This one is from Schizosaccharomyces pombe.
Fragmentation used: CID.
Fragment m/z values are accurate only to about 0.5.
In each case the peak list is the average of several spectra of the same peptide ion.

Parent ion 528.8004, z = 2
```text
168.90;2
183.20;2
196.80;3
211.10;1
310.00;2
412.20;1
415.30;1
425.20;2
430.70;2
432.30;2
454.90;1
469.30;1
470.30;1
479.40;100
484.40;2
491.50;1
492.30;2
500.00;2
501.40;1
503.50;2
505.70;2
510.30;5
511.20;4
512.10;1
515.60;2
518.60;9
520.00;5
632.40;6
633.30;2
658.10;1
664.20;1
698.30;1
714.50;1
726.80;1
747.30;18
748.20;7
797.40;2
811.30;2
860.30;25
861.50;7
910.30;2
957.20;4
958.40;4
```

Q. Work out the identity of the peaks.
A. y9++ at 479.40, y8 at 860.30, y7 at 747.30, y7 13C at 748.20, y6 at 632.40, prec-H2O++ at 520.00, b2 at 196.80, y6 13C at 633.30, y8++ at 430.70, b4 at 425.20

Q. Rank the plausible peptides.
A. VPIDEATALK
ID confidence: high, 99%